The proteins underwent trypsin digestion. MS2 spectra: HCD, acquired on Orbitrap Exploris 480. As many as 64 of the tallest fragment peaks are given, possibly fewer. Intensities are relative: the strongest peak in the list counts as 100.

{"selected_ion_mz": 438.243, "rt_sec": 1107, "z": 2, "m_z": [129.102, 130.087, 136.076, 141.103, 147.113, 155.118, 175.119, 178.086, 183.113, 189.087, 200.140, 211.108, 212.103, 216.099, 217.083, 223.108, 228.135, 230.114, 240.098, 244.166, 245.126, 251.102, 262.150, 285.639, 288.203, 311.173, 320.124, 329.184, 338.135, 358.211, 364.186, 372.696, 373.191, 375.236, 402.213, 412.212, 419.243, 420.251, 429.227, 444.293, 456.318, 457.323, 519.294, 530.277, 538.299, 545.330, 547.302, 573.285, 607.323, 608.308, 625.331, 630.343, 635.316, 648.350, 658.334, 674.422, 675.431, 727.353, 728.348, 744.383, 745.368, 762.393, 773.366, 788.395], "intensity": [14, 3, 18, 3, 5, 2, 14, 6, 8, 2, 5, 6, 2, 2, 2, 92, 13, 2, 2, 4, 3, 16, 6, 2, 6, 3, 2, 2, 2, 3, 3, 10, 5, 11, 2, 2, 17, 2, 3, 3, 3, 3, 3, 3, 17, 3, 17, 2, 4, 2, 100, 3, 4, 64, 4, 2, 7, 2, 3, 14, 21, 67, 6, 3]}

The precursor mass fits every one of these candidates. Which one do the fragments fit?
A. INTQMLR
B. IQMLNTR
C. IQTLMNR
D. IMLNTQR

Best fit: A
Series b and y, matched ions: 8 for A, 3 for B, 2 for C and 3 for D.

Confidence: 99%
Explained peaks: 175.12 y1 | 200.14 a2 | 211.11 b2-NH3 | 212.10 int. TQ-H2O | 216.10 int. NT | 228.14 b2 | 230.11 int. TQ | 288.20 y2 | 311.17 b3-H2O | 329.18 b3 | 372.70 y6-H2O++ | 373.19 y6-NH3++ | 402.21 y3-NH3 | 419.24 y3 | 530.28 y4-NH3 | 547.30 y4 | 630.34 y5-H2O | 648.35 y5 | 744.38 y6-H2O | 745.37 y6-NH3 | 762.39 y6
Likely also present: SYSYLSR (2+), giving 251.10 b2 | 262.15 y2 | 338.14 b3 | 375.24 y3 | 538.30 y4 | 625.33 y5 | 788.40 y6